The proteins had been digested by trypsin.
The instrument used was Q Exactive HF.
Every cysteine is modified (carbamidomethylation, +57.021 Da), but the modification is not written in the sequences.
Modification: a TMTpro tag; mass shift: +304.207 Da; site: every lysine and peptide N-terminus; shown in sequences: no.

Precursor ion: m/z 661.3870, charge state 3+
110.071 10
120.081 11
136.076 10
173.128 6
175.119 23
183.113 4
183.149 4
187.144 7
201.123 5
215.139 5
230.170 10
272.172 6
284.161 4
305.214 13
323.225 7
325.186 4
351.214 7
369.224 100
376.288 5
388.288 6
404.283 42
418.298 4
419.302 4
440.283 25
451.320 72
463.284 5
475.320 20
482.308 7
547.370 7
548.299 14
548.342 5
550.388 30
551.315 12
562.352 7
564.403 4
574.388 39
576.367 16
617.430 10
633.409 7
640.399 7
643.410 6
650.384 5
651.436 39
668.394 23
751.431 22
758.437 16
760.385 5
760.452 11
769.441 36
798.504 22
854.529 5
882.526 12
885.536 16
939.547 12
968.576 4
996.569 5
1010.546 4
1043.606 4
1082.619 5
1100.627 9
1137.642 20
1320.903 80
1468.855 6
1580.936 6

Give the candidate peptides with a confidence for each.
1) YTVTLGGTSFTVK, 99%

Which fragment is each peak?
y1+ = 451.320; y3+ = 651.436; b4+ = 769.441; y2+ = 550.388; a1+ = 440.283; b3+ = 668.394; b4-H2O+ = 751.431; y4+ = 798.504; y5+ = 885.536; intact tag = 305.214; b2-H2O+ = 551.315; b6+ = 939.547; b5+ = 882.526; immonium F = 120.081; immonium Y = 136.076; y8+ = 1100.627; a3+ = 640.399; b3-H2O+ = 650.384; y8-H2O+ = 1082.619; b7+ = 996.569; a5+ = 854.529; y7+ = 1043.606; y6-H2O+ = 968.576

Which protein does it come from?
Protein FAM210A (Fam210a, Q5XIJ4), residues 203 to 215.

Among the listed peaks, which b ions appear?
b3, b4, b5, b6 and b7.

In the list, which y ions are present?
y1, y2, y3, y4, y5, y7 and y8.